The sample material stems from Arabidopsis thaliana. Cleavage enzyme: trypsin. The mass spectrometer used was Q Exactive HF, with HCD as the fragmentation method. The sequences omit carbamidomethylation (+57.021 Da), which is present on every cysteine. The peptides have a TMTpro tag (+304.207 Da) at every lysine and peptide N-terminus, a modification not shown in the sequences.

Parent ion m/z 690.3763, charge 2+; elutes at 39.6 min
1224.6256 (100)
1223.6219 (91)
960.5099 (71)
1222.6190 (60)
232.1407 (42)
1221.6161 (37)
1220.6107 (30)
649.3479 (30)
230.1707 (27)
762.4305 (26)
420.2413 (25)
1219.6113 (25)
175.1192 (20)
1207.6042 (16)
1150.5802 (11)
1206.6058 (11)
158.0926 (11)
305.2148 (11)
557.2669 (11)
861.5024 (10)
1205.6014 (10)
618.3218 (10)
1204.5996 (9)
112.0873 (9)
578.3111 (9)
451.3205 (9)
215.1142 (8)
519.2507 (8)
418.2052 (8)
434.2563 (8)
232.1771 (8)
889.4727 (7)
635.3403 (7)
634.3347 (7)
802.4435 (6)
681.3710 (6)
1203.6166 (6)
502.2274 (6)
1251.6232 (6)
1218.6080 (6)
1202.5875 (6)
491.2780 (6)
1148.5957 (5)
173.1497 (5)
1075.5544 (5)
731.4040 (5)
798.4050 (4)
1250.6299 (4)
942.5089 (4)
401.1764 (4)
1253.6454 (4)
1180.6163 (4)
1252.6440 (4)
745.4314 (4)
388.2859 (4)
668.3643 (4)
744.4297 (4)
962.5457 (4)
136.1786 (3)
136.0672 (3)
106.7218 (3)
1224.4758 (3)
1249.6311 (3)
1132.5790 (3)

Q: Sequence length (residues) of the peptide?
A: Residues: 11.

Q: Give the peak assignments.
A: 175.12 y1 +R; 232.14 y2 +G; 418.21 y4 +GE; 519.25 y5 +T; 618.32 y6 +V; 731.40 y7 +I; 802.44 y8 +A; 889.47 y9 +S; 960.51 y10 +A; 420.24 b1 +D; 491.28 b2 +A; 578.31 b3 +S; 649.35 b4 +A; 762.43 b5 +I; 861.50 b6 +V; 962.55 b7 +T; 158.09 y1-NH3; 215.11 y2-NH3; 401.18 y4-NH3; 502.23 y5-NH3; 942.51 y10-H2O; 681.37 precursor-H2O 2+; 112.09 imm(R-NH3); 305.21 whole tag

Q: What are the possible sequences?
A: DASAIVTGEGR (99%)

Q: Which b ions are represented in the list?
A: b1, b2, b3, b4, b5, b6 and b7.